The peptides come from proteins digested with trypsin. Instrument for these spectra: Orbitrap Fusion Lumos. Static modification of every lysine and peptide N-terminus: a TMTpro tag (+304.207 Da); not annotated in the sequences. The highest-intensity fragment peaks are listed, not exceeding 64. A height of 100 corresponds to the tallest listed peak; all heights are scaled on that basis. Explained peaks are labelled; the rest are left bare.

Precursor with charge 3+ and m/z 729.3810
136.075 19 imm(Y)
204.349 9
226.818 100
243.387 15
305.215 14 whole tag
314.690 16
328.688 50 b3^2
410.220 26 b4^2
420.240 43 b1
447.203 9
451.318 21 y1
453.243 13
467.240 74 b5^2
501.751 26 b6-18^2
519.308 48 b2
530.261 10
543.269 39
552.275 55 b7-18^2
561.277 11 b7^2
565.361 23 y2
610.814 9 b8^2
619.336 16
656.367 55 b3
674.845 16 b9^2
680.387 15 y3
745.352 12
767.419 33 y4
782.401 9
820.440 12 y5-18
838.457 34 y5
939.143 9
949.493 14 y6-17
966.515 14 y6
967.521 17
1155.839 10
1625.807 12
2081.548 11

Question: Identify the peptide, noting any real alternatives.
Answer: DVHYNSTVQASDNK
Estimated probability: 0.99

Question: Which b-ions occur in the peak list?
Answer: b1, b2, b3, b4, b5, b7, b8 and b9.